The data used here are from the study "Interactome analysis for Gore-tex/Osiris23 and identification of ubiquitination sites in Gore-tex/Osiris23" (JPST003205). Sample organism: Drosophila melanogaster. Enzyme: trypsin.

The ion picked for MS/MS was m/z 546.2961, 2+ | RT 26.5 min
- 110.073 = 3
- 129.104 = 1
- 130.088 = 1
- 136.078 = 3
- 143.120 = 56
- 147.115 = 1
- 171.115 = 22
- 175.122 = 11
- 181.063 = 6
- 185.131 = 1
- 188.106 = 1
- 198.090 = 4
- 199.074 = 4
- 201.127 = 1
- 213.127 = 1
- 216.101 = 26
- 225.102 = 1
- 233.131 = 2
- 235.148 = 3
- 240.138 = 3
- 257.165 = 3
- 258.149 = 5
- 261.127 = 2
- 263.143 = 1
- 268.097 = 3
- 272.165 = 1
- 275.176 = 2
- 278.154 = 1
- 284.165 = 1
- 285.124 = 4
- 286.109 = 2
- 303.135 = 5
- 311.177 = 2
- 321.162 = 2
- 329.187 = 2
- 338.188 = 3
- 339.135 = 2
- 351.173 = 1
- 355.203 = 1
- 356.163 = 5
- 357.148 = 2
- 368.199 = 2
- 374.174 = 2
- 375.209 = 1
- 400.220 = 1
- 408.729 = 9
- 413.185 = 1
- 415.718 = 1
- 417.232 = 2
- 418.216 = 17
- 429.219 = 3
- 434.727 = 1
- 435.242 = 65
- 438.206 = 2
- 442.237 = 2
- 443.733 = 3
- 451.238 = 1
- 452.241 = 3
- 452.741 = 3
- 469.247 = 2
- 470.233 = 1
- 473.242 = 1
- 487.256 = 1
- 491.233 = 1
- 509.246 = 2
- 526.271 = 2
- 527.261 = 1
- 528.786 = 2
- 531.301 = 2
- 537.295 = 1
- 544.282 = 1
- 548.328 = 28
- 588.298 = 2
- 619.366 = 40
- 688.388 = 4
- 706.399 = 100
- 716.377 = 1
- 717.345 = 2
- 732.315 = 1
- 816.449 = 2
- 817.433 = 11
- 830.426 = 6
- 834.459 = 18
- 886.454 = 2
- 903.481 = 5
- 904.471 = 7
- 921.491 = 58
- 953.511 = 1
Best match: GISQSALPYR (confident, 99%)
Modifications: none
Chemical formula: C48H78N14O15
Precursor mass error: +0.5 ppm
Matched intensity: 86%
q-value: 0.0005
Source protein: Small ribosomal subunit protein uS15 (RpS13, Q03334)
Residues the ladder does not order: G1-I2
Fragment matches:
  175.122 y1 +R
  338.188 y2 +Y
  435.242 y3 +P
  548.328 y4 +L
  619.366 y5 +A
  706.399 y6 +S
  834.459 y7 +Q
  921.491 y8 +S
  171.115 b2 +GI
  258.149 b3 +S
  473.242 b5 +QS
  544.282 b6 +A
  321.162 y2-NH3
  417.232 y3-H2O
  418.216 y3-NH3
  531.301 y4-NH3
  688.388 y6-H2O
  816.449 y7-H2O
  817.433 y7-NH3
  408.729 y7-H2O++
  903.481 y8-H2O
  904.471 y8-NH3
  452.241 y8-H2O++
  452.741 y8-NH3++
  240.138 b3-H2O
  368.199 b4-H2O
  526.271 b6-H2O
  143.120 a2
  537.295 precursor-H2O++
  185.131 internal AL
  188.106 internal SQ-CO
  198.090 internal SQ-H2O
  201.127 internal IS
  216.101 internal SQ
  233.131 internal PY-CO
  261.127 internal PY
  272.165 internal SAL
  285.124 internal SQS-H2O
  303.135 internal SQS
  311.177 internal ISQ-H2O
  329.187 internal ISQ
  374.174 internal SQSA
  136.078 Imm-Y